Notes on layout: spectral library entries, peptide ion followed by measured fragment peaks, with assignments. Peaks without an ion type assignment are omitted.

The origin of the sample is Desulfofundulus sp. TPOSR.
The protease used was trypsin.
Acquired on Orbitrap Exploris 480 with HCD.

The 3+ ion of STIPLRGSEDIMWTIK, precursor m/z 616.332
{829.9533, 15} (y14(2+)) | {773.4129, 100} (y13(2+)) | {764.8997, 3} (y13-NH3(2+)) | {764.4100, 5} (y13-H2O(2+)) | {725.3914, 4} (y12(2+) M+1) |
{724.8835, 3} (y12(2+)) | {678.3683, 7} (y5) | {547.3288, 5} (y4) | {515.9453, 7} (y13(3+)) | {361.2458, 5} (y3) |
{284.1621, 14} (b3-H2O) | {260.1981, 4} (y2) | {189.0882, 14} (b2) | {171.0775, 5} (b2-H2O) | {161.0934, 8} (a2) |
{159.0932, 5} (imm(W)) | {147.1142, 7} (y1) | {129.1035, 5} (y1-H2O) | {104.0536, 4} (imm(M))
Confidence: 0.99

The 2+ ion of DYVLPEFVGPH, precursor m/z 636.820
{895.4759, 26} (y8) | {782.3860, 100} (y7) | {764.3778, 7} (y7-H2O) | {556.2875, 12} (y5) | {409.2227, 12} (y4) |
{391.6987, 14} (y7(2+)) | {378.1685, 46} (b3) | {310.1531, 27} (y3) | {279.0995, 83} (b2) | {253.1317, 18} (y2) |
{251.1040, 58} (a2) | {235.1188, 5} (y2-H2O) | {156.0788, 9} (y1) | {120.0816, 15} (imm(F))
Confidence: 0.99

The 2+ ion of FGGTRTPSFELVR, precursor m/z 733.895
{1292.6714, 33} (b12) | {1193.6121, 25} (b11) | {1087.5928, 6} (y9-NH3) | {1080.5165, 55} (b10) | {951.4712, 9} (b9) |
{948.5176, 41} (y8) | {933.4546, 6} (b9-H2O) | {847.4714, 66} (y7) | {725.3845, 100} (precursor-NH3(2+)) | {724.8913, 47} (precursor-H2O(2+)) |
{717.3657, 7} (b7) | {663.3767, 6} (y5) | {651.8519, 7} (y12-NH3(2+)) | {620.3257, 12} (b6) | {597.3036, 8} (b11(2+)) |
{544.3029, 6} (y9-NH3(2+)) | {540.7603, 23} (b10(2+)) | {519.2706, 13} (b5) | {502.2404, 5} (b5-NH3) | {387.2720, 29} (y3) |
{257.1631, 10} (y2-NH3) | {205.0978, 6} (b2) | {175.1198, 74} (y1) | {120.0816, 26} (imm(F)) | {102.0553, 9} (imm(E))
Confidence: 0.99